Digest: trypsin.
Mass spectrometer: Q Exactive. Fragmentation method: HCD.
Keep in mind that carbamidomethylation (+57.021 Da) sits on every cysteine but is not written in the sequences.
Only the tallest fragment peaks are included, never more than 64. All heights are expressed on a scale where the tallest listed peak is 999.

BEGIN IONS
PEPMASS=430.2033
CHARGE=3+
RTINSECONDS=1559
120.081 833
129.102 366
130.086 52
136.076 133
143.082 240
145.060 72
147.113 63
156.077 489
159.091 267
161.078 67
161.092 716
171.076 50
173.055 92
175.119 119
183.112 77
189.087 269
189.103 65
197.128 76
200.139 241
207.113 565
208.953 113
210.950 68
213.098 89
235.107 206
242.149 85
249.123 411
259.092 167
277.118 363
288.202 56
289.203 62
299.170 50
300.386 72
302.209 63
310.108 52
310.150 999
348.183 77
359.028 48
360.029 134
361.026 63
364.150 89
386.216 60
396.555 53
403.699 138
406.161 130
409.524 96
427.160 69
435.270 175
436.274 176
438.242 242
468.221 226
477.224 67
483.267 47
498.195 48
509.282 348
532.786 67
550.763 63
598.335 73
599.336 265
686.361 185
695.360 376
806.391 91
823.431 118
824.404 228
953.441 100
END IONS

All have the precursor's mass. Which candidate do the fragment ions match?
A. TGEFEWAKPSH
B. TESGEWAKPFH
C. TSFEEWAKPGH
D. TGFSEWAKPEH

C, namely TSFEEWAKPGH.

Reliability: 99%
Peak assignments:
310.150,y3+
120.081,immonium F
161.092,a2+
207.113,internal SF-CO
156.077,y1+
249.123,internal FE-CO
695.360,y6+
277.118,internal FE
509.282,y5+
189.087,b2+
159.091,immonium W
438.242,y4+
200.139,internal AK
824.404,y7+
468.221,y8-H2O++
235.107,internal SF
259.092,internal EE
403.699,y7-H2O++
406.161,internal FEE
953.441,y8+
806.391,y7-H2O+
213.098,y2+
364.150,internal SFE
348.183,y6++
477.224,y8++
550.763,y9++
386.216,internal WAK
171.076,b2-H2O+
483.267,internal WAKP